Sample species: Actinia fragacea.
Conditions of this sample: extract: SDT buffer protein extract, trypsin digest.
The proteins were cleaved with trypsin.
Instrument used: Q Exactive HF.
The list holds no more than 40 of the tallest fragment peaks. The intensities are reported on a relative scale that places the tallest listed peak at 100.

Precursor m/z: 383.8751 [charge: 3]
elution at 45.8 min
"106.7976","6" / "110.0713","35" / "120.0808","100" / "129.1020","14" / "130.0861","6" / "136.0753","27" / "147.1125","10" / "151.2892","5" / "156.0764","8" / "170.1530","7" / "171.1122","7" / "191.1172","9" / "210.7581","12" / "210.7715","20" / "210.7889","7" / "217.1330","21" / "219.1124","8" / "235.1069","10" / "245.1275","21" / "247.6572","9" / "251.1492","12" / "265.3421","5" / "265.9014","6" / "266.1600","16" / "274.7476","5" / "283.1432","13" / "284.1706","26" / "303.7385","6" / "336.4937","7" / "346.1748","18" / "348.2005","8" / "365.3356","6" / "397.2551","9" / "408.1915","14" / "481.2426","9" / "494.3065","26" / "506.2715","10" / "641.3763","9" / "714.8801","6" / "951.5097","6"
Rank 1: TPFYFPLHK
P(correct): 0.99
Formula: C59H80N12O12 | Mass error: +1.4 ppm | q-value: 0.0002 | Source protein: Uncharacterized protein LOC116303204 (LOC116303204, A0A6P8INV8) | Protein positions: 165-173 | Neutral mass: 1148.603 Da
Fragment matches: {"F immonium": 120.08, "H immonium": 110.07, "Y immonium": 136.08, "y4": 494.31, "y2": 284.17, "int(PF)": 245.13, "int(PF-28)": 217.13, "b3": 346.17, "y2-18": 266.16, "y1-18": 129.10, "int(PFY)": 408.19, "int(LH)": 251.15, "y1": 147.11, "y5": 641.38, "y3": 397.26, "y4^2": 247.66, "int(PLH)": 348.20, "a2": 171.11, "y1-17": 130.09, "y7": 951.51}